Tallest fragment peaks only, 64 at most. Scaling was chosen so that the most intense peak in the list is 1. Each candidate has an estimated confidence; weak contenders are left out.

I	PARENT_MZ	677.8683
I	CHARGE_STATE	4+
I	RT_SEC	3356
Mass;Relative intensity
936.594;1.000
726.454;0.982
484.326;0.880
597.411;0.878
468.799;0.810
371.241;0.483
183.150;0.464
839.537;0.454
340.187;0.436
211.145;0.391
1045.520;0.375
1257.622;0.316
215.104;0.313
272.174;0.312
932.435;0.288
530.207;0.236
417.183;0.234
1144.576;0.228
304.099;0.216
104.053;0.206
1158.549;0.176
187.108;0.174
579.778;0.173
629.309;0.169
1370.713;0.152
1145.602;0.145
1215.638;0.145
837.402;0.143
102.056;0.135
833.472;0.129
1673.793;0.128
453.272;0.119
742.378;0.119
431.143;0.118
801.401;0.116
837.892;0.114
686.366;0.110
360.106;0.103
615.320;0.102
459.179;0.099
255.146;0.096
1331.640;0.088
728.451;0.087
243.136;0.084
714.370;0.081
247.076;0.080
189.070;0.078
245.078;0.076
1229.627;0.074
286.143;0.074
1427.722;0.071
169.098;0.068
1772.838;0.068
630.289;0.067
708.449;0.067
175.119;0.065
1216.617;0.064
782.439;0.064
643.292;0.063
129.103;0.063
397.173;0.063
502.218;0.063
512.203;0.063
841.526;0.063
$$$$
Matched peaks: -
Possible identities: unassigned

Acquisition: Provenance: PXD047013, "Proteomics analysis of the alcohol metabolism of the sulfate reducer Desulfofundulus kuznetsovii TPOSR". Sample: Desulfofundulus sp. TPOSR. Sample conditions: strain: TPOSR (DSM 110707); genome: GCF_011393055.1; material: cells; treatment: lactate (20 mM) as electron donor; time: mid-exponential phase. Digest: trypsin. Instrument: Orbitrap Exploris 480, HCD.